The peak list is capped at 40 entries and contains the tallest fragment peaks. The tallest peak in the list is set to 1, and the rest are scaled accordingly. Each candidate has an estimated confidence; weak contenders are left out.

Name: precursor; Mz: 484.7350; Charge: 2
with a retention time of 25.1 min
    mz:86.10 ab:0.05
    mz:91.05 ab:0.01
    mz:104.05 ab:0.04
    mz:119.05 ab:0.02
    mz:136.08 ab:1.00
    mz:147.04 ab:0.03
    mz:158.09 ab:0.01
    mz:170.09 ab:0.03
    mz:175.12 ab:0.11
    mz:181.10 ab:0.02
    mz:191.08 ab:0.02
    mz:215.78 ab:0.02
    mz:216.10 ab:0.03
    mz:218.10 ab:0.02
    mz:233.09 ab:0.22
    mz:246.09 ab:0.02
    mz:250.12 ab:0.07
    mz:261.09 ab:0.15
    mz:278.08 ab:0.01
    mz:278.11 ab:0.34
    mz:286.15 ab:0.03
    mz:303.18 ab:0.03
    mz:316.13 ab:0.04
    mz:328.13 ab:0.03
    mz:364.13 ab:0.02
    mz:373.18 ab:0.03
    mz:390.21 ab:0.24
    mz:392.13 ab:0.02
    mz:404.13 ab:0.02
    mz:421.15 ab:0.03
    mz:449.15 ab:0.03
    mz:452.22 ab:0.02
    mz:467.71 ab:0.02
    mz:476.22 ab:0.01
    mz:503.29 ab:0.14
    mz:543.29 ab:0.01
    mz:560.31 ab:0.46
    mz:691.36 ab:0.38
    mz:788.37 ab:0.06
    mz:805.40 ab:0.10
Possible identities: {"YNMGLSQR": "99%"}
Modified residues: none; Elemental formula: C40H65N13O13S; Precursor mass error: +0.9 ppm; Matched intensity: 86%; Bond coverage: 7 of 7; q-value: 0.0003; Neutral mass: 967.455 Da; Order not shown by the fragments: none
Peak identities: {"immonium Y": 136.08, "y5": 560.31, "y6": 691.36, "b2": 278.11, "y3": 390.21, "b2-NH3": 261.09, "y4": 503.29, "y1": 175.12, "y7": 805.40, "a2": 250.12, "y7-NH3": 788.37, "immonium L/I": 86.10, "immonium M": 104.05, "b4-NH3": 449.15, "y2": 303.18, "y3-NH3": 373.18, "y2-NH3": 286.15, "internal-SQ": 216.10, "internal-NM": 246.09, "b3-NH3": 392.13, "internal-NM-CO": 218.10, "precursor-NH3++": 476.22, "y5-NH3": 543.29, "y1-NH3": 158.09}

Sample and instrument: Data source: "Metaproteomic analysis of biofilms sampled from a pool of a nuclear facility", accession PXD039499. Bead-beating extraction, short SDS-PAGE band, reduction and alkylation, trypsin digestion; nanoLC on C18, 60 min gradient, Q Exactive HF data-dependent top20. Sample details: organism: biofilm bacterial community (Sphingomonas, Caulobacter, Acidovorax); material: biofilm scraped from pool wall; setting: storage pool for radioactive materials in a nuclear facility. Enzyme: trypsin. Instrument: Q Exactive HF.